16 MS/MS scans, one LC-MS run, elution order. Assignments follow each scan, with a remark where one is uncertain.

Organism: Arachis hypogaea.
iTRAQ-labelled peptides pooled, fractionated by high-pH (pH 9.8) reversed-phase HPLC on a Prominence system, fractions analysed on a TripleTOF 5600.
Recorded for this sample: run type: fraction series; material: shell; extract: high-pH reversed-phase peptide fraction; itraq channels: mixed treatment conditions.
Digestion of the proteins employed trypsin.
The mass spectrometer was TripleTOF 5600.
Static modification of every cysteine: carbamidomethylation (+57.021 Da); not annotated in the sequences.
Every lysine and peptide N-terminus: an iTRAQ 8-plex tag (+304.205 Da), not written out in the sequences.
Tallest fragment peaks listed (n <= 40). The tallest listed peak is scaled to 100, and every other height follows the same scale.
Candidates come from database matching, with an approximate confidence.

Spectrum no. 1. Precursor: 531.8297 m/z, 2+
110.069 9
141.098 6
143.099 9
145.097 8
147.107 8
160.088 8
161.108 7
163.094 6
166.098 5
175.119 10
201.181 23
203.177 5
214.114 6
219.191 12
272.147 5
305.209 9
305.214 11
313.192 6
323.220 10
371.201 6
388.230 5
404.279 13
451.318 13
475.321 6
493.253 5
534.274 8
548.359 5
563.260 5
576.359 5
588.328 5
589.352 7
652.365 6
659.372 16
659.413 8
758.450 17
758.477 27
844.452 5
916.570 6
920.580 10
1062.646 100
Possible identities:
1. VATVNVR (good)
Error: -4.8 ppm; Bonds covered: 5 of 6; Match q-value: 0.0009
Peak assignments: 175.119: y1, 305.214: whole tag, 371.201: y3-NH3, 388.230: y3, 404.279: b1, 475.321: b2, 576.359: b3, 659.372: y6

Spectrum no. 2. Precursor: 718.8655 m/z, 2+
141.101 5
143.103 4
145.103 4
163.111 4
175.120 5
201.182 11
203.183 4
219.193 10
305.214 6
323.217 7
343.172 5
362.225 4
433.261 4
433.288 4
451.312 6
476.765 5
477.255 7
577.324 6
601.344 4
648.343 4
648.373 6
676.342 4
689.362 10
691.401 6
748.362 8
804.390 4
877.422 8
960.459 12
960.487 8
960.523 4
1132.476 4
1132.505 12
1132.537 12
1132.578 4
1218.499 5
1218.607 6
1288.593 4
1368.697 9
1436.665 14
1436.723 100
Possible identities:
1. GDGVDELSNAR (good)
Error: -3.2 ppm; Bonds covered: 5 of 10; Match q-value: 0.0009
Peak assignments: 175.120: y1, 305.214: whole tag, 343.172: y3-NH3, 477.255: b2, 689.362: y6, 804.390: y7, 877.422: b6, 960.487: y9

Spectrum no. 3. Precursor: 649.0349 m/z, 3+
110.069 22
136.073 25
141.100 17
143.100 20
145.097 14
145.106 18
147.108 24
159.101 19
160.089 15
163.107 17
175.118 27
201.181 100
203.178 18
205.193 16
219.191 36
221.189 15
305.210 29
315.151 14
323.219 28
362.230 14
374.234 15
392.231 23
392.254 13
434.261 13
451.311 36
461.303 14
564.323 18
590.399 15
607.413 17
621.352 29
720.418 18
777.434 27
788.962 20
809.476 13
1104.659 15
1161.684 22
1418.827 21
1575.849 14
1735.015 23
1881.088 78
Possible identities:
1. SATGVGVM(+15.99)LSDRK (firm)
Error: -4.9 ppm; Bonds covered: 7 of 12; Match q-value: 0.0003
Peak assignments: 305.210: whole tag, 451.311: y1, 564.323: b3, 590.399: y2-NH3, 607.413: y2, 621.352: b4, 720.418: b5, 777.434: b6, 809.476: y4, 1104.659: y7-CH4SO, 1161.684: y8-CH4SO

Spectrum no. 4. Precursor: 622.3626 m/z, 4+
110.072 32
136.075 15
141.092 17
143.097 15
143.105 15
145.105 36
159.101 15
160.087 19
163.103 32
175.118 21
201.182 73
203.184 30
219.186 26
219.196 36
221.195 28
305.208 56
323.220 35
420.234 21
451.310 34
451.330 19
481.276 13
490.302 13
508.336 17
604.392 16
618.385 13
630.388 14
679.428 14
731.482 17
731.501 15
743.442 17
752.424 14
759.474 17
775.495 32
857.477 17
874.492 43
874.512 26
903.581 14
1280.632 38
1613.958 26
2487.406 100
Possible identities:
1. RGQINSFGDKPGGLK (good)
Error: -12.9 ppm; Bonds covered: 5 of 14; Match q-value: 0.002
Peak assignments: 451.310: y1, 604.392: y6²⁺, 618.385: a3, 731.482: a4, 759.474: b4, 775.495: y5, 1613.958: y10

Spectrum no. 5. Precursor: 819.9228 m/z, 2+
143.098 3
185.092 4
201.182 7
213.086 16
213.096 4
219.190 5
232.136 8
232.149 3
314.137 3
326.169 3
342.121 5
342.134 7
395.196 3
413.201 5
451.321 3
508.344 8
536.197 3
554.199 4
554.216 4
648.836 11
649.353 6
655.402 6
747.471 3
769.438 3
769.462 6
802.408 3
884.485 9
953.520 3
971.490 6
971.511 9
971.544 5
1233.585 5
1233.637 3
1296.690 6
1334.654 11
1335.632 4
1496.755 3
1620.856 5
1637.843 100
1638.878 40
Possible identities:
1. TGGMSVSLASPDGR (tentative)
Peak assignments: 232.136: y2, 802.408: y8, 971.490: y10-NH3, 1233.585: y13

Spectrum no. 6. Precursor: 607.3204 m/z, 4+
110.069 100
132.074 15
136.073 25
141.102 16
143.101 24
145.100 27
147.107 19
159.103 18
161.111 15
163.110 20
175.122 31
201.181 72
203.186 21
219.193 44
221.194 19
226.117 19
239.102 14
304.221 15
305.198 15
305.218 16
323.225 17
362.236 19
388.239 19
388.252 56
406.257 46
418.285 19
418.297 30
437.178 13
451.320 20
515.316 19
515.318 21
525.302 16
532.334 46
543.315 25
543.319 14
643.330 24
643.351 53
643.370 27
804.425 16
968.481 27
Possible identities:
1. THFNELNQMAEEAKR (good)
Error: -4.5 ppm; Bonds covered: 4 of 14; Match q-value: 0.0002
Peak assignments: 110.069: H immonium, 175.122: y1, 406.257: b1, 515.318: a2, 525.302: b2-H2O, 543.319: b2, 804.425: b4

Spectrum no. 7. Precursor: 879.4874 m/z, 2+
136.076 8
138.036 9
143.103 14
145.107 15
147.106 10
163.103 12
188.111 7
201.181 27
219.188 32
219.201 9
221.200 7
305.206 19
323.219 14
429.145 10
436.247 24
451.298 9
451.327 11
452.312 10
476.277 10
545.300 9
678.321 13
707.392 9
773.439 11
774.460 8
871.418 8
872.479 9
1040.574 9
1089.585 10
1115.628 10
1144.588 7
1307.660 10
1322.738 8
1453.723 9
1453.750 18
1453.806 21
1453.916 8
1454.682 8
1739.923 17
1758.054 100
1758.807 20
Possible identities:
1. MHSLIEEYK (firm)
Error: -2.3 ppm; Bonds covered: 5 of 8; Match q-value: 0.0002
Peak assignments: 136.076: Y immonium, 436.247: b1, 451.327: y1, 773.439: b4, 872.479: y4, 1144.588: b7, 1307.660: b8, 1322.738: y8

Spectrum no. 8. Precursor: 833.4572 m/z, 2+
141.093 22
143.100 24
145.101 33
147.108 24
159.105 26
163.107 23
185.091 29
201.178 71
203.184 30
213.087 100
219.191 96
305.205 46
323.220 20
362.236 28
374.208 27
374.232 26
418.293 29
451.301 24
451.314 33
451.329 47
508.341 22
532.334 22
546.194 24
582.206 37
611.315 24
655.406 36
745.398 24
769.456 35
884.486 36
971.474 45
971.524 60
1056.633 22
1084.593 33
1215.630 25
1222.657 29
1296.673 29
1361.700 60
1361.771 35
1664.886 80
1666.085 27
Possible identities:
1. SSMYIESLK (tentative)
2. PRECYFGK via the M+1 peak (speculative)
More than one peptide fits the precursor and some of the fragments.
Peak assignments for the leading candidate: 451.314: y1, 1056.633: y6, 1215.630: b8

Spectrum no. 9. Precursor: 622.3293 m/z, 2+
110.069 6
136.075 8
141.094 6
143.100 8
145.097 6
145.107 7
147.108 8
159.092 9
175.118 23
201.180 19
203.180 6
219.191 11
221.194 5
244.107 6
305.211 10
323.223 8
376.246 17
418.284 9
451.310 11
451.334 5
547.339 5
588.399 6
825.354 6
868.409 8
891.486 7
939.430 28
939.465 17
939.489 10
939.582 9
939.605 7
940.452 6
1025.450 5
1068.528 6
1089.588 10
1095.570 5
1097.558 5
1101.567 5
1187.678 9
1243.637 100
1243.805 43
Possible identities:
1. AFAMTGWR (good)
Error: -3.7 ppm; Bonds covered: 2 of 7; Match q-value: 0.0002
Peak assignments: 159.092: W immonium, 175.118: y1, 305.211: whole tag, 376.246: b1, 868.409: y7

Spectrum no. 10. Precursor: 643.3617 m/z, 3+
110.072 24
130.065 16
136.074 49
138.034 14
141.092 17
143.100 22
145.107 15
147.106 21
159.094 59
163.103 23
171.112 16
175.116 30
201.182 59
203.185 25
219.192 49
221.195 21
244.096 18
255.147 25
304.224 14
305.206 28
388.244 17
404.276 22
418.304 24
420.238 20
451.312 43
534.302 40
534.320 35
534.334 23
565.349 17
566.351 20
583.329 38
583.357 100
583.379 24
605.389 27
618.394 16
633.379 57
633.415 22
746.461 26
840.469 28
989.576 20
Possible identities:
1. TQVLQDVAADPTLPR (firm)
Error: -2.5 ppm; Bonds covered: 7 of 14; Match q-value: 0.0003
Peak assignments: 175.116: y1, 255.147: y2-NH3, 534.320: b2, 565.349: y5-H2O, 583.357: y5, 605.389: a3, 633.379: b3, 746.461: b4, 840.469: y8, 989.576: b6

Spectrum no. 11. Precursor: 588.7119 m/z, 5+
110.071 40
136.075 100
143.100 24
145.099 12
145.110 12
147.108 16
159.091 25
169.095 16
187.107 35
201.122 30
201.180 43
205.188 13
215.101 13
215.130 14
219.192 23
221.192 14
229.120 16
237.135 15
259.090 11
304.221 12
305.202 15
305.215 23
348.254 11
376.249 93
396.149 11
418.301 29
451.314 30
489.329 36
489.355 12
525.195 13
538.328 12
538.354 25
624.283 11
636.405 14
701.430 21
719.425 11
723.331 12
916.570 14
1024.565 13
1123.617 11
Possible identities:
1. ALYDVDLVEEEHVVHWYSK (good)
Error: -3.2 ppm; Bonds covered: 6 of 18; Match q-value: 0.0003
Peak assignments: 110.071: H immonium, 136.075: Y immonium, 159.091: W immonium, 187.107: int(DV-CO), 201.122: int(DL-CO), 215.101: int(DV), 229.120: int(DL), 237.135: int(HV), 259.090: int(EE), 348.254: a1, 376.249: b1, 396.149: int(EEH), 451.314: y1, 489.329: b2, 525.195: int(EEEH), 538.354: y2, 1024.565: y5, 1123.617: y6

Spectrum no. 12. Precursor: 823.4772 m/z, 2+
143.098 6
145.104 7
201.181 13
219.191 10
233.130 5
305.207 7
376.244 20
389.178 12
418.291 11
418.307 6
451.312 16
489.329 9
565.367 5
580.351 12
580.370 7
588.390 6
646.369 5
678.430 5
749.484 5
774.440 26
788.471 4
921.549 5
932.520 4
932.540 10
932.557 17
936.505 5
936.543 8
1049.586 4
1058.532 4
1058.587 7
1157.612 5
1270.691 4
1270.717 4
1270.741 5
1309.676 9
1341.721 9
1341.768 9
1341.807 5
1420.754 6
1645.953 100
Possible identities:
1. ALVAEVVGNLSNR (good)
Error: -4.1 ppm; Bonds covered: 5 of 12; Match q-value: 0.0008
Peak assignments: 305.207: whole tag, 376.244: b1, 489.329: b2, 588.390: b3, 788.471: b5, 1157.612: y11, 1270.691: y12, 1270.741: b10

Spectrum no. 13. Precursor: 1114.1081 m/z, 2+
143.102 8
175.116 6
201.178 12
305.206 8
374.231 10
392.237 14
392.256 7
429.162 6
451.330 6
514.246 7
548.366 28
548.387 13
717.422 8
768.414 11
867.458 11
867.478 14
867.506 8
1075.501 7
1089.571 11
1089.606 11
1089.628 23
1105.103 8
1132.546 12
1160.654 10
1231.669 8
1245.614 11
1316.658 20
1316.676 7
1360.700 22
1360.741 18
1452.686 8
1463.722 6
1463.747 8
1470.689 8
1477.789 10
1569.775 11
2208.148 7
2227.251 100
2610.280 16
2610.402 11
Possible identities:
1. TQSFVPSELSGIFGGQLR (tentative)
Peak assignments: 175.116: y1, 768.414: b4, 867.478: b5, 1105.103: parent-H2O²⁺, 1360.741: y13

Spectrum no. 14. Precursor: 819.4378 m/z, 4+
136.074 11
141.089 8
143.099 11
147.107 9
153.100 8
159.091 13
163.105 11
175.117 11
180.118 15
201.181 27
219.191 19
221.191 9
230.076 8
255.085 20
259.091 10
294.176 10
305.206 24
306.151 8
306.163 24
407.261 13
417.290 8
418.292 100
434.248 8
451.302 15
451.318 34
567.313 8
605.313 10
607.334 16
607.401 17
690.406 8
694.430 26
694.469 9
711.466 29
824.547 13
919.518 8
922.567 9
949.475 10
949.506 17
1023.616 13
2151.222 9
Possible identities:
1. IPPVLAELNDPMEDNDAITDISGVK (good)
Error: -1.3 ppm; Bonds covered: 8 of 24; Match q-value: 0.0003
Peak assignments: 407.261: int(PPVL), 418.292: b1, 451.318: y1, 607.401: y3, 694.430: y4, 711.466: b4, 824.547: b5, 922.567: y6, 1023.616: y7

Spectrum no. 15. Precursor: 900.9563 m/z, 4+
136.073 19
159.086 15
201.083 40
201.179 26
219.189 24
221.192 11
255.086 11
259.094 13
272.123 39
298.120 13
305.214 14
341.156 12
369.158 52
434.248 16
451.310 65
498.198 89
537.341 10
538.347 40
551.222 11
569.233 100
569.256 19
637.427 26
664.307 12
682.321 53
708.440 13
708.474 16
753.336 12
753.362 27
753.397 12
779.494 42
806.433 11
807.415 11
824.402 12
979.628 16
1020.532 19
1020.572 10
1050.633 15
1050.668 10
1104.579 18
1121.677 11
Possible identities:
1. EIGSDLQGWLDDLTDGGVEYLPEDEVK (tentative)
Peak assignments: 136.073: Y immonium, 159.086: W immonium, 434.248: b1, 451.310: y1, 1020.532: y6, 1104.579: b8

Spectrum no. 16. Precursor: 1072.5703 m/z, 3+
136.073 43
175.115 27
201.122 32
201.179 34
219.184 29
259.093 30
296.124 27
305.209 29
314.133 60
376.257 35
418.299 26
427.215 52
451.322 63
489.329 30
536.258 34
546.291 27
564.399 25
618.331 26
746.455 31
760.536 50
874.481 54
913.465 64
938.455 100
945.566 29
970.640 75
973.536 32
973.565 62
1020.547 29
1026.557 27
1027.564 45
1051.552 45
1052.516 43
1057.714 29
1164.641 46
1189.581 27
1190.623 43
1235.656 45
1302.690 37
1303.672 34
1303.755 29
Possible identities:
1. AIAGEAGVPFYQMAGSEFVEVLVGVGSAR (tentative)
Peak assignments: 136.073: Y immonium, 175.115: y1, 305.209: whole tag, 376.257: b1, 489.329: b2, 546.291: y6, 874.481: b7, 973.565: b8